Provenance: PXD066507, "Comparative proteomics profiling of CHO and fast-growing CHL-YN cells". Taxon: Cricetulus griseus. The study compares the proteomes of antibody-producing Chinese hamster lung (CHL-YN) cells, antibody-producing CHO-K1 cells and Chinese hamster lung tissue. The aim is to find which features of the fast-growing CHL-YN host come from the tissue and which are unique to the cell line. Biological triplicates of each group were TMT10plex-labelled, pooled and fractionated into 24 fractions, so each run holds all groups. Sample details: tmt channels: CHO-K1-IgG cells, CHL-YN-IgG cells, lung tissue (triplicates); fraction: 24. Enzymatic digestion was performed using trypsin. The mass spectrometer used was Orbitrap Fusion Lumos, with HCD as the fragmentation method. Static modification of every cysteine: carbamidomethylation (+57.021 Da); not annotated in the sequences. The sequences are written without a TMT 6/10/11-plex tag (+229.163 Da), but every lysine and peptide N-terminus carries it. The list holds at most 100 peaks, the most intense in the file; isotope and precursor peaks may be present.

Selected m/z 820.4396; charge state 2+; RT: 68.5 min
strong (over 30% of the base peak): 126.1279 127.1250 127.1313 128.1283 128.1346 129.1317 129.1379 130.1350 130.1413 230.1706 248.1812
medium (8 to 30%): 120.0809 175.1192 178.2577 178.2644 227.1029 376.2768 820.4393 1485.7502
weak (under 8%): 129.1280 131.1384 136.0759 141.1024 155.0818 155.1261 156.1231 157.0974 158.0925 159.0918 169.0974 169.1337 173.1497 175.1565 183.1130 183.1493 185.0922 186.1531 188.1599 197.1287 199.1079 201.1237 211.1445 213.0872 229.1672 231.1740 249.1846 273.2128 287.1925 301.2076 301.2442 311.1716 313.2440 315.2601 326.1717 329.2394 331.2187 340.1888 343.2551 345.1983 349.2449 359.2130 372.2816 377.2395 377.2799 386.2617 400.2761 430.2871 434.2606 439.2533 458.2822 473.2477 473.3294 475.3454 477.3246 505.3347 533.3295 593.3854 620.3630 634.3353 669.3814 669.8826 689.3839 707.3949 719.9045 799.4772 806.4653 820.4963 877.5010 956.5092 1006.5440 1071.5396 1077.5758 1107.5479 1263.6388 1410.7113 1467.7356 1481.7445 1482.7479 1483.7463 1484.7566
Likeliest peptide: FGVSSVAEAMSLGR
ID confidence: near certain
PTMs: only the fixed ones; Formula: C68[13C]4H119N18[15N]O22S; Calculated monoisotopic mass: 1638.8602 Da; Precursor mass error: +2.7 ppm; Matched intensity: 67%; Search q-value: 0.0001; Measured neutral mass: 1638.865 Da
Annotation: 230.1706 = cleaved tag | 129.1317 = tag reporter | 128.1346 = tag reporter | 126.1279 = tag reporter | 128.1283 = tag reporter | 127.1313 = tag reporter | 130.1350 = tag reporter | 129.1379 = tag reporter | 127.1250 = tag reporter | 130.1413 = tag reporter | 120.0809 = immonium F | 175.1192 = y1 | 820.4393 = precursor^2 | 231.1740 = cleaved tag 13C | 707.3949 = b5 | 1263.6388 = y13 | 634.3353 = y6 | 1077.5758 = b9 | 377.2395 = b1 | 349.2449 = a1 | 1006.5440 = b8 | 434.2606 = b2 | 1107.5479 = y11 | 806.4653 = b6 | 505.3347 = a3 | 131.1384 = tag reporter | 877.5010 = b7 | 533.3295 = b3 | 158.0925 = y1-NH3 | 689.3839 = b5-H2O | 129.1280 = tag reporter | 620.3630 = b4